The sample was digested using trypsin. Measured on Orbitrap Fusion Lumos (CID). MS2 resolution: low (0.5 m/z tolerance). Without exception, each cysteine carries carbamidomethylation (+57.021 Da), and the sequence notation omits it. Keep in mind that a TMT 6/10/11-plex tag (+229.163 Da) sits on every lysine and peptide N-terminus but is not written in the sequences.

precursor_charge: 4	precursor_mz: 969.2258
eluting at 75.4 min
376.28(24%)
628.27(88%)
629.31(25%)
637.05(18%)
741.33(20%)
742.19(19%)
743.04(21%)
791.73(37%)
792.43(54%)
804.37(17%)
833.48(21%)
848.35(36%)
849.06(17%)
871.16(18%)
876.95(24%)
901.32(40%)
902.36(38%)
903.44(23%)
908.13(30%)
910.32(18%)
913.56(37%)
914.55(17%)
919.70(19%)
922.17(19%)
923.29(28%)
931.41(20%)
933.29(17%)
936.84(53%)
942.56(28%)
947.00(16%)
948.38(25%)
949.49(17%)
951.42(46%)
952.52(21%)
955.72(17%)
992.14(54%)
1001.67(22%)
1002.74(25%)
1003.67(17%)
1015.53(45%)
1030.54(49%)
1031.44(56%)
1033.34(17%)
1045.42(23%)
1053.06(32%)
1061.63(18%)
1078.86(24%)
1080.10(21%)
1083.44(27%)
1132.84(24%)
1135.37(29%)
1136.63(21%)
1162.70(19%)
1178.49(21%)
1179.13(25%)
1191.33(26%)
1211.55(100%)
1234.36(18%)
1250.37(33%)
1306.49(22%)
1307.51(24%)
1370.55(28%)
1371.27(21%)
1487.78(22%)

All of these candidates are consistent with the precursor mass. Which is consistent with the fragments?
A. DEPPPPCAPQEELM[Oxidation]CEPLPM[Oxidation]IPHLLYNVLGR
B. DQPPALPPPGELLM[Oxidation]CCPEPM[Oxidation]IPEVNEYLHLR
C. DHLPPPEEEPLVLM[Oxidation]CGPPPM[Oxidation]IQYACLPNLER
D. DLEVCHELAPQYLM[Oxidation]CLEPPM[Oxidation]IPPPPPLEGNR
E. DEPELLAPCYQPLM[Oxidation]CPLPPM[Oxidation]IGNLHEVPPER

Answer: C

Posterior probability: 0.99
Matched peaks: y5 at 628.27; y16++ at 936.84; b16++ at 1030.54; b7 at 1015.53; y7 at 901.32; b12++ at 791.73; b13++ at 848.35; y15++ at 908.13; y9 at 1135.37; b10 at 1370.55; y5 isotope at 629.31; b17++ at 1078.86; b21++ at 1306.49; y6 at 741.33